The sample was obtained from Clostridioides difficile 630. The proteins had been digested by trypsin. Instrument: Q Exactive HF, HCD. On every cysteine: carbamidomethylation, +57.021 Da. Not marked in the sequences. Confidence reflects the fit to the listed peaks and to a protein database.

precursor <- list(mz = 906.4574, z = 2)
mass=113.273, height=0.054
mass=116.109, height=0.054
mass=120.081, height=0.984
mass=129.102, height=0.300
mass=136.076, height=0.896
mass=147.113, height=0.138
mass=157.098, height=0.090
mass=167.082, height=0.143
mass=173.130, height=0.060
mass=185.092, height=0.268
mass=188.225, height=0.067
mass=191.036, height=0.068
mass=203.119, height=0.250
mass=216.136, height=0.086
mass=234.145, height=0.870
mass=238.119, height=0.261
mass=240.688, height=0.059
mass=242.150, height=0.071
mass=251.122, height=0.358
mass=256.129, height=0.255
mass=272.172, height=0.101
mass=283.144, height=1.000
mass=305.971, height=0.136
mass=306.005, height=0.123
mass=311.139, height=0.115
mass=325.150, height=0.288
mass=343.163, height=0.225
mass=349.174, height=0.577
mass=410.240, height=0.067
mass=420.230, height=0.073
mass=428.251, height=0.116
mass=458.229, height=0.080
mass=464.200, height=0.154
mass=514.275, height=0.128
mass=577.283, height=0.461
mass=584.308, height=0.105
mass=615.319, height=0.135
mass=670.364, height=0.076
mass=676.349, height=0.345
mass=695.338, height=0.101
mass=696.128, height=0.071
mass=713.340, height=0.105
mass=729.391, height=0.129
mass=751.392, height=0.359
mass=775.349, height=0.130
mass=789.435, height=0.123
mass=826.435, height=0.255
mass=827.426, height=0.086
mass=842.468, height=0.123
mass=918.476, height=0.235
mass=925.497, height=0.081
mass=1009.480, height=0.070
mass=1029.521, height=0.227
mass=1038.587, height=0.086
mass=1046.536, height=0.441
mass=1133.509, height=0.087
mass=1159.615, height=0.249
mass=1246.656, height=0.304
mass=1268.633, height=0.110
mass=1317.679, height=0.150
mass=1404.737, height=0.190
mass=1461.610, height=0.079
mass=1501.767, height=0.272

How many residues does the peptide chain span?
16 amino acid residues.

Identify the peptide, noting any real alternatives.
FYPSASIQEIVLDN(+0.98)SK (almost certain, 99%)

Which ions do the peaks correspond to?
283.14	a2+
120.08	immonium F
136.08	immonium Y
234.15	y2+
349.17	y3+
577.28	y5+
1046.54	y9+
751.39	y14++
676.35	y6+
1246.66	y11+
129.10	y1-H2O+
1501.77	y14+
185.09	int PS
238.12	int PSA-H2O
256.13	int PSA
1159.62	y10+
918.48	y8+
1029.52	y9-NH3+
343.16	int PSAS
1404.74	y13+
464.20	y4+
1317.68	y12+
167.08	int PS-H2O
147.11	y1+
615.32	y11-NH3++
789.44	y7+
311.14	b2+
584.31	int PSASIQ
157.10	int PS-CO
216.14	y2-H2O+
242.15	int IQ

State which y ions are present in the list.
y1, y2, y3, y4, y5, y6, y7, y8, y9, y10, y11, y12, y13 and y14.